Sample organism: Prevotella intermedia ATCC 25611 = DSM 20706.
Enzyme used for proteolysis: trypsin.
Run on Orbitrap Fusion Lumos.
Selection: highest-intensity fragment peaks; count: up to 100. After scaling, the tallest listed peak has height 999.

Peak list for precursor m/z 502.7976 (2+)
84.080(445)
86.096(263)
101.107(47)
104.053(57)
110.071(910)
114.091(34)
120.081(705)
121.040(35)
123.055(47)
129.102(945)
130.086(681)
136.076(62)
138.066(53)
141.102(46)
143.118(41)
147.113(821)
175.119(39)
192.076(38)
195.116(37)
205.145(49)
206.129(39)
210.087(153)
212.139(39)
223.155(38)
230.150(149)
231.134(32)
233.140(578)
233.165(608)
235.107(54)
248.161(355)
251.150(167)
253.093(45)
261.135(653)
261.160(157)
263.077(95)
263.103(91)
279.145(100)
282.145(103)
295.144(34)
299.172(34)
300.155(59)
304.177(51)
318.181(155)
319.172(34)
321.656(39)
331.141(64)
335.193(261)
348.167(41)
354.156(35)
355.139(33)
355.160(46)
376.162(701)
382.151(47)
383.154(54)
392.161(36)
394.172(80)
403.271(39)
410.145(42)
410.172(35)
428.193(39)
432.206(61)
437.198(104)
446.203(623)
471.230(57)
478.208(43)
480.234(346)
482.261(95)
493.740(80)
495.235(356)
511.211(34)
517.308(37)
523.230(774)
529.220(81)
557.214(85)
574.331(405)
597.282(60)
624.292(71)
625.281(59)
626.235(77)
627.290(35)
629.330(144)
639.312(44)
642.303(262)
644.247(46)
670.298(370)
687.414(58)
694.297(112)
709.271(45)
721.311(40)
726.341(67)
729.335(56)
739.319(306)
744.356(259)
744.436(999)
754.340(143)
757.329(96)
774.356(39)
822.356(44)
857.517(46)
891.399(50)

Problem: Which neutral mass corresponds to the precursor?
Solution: 1003.581 Da, which is the difference m/z − 1.00728 multiplied by 2.

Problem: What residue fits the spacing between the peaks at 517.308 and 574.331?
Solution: That is a gap of 57.023, so it matches glycine (G) (residue mass 57.021).

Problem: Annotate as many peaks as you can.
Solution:
y_1 +R 175.119
y_5 517.308
y_6 +G 574.331
y_7 +I 687.414
y_8 +G 744.436
y_9 +I 857.517
b_2 +FI 261.160
b_3 +G 318.181
a_2 233.165
immonium L/I 86.096
immonium F 120.081

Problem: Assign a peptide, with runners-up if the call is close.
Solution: FIGIGTALGR
Estimated confidence: confident, 99%